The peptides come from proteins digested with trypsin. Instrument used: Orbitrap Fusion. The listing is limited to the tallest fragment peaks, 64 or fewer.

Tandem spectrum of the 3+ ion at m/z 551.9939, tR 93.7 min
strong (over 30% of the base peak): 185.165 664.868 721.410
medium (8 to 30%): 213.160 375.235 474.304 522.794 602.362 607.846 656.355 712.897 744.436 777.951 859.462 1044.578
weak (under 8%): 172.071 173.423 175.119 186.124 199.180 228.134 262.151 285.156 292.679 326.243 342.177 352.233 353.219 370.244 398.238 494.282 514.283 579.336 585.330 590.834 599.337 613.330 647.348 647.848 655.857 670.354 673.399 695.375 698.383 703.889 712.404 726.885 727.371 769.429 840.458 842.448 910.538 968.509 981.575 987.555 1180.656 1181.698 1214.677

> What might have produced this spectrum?
VILNGLGKDAAQVISR 99%

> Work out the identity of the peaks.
[(721.41, "y14++"), (185.17, "a2+"), (664.87, "y13++"), (607.85, "y12++"), (213.16, "b2+"), (859.46, "y8+"), (712.90, "y14-NH3++"), (777.95, "y15++"), (1044.58, "y10+"), (474.30, "y4+"), (375.24, "y3+"), (602.36, "y5+"), (522.79, "y10++"), (656.36, "y13-NH3++"), (744.44, "y7+"), (285.16, "LNG internal"), (673.40, "y6+"), (712.40, "y14-H2O++"), (579.34, "y11++"), (262.15, "y2+"), (228.13, "LN internal"), (987.56, "y9+"), (186.12, "GK internal"), (326.24, "b3+"), (292.68, "y5-H2O++"), (494.28, "y9++"), (175.12, "y1+"), (1214.68, "y12+"), (655.86, "y13-H2O++"), (981.58, "b10+"), (585.33, "y5-NH3+"), (172.07, "NG internal"), (599.34, "y12-NH3++"), (398.24, "ILNG internal"), (590.83, "b12++"), (514.28, "y10-NH3++"), (910.54, "b9+"), (342.18, "NGLG internal")]

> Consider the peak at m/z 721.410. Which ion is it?
m/z 721.410, ion y14++, the last 14 residues (LNGLGKDAAQVISR), charge 2+.

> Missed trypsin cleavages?
Cleavage was missed after K8, for a total of 1.

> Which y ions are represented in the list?
y1, y2, y3, y4, y5, y6, y7, y8, y9, y10, y11, y12, y13, y14 and y15.

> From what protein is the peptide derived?
GGGtGRT protein (ABID13_005588, A0A3E2V281, Enterocloster citroniae), residues 151 to 166; it is shared, with other genes numbering 2.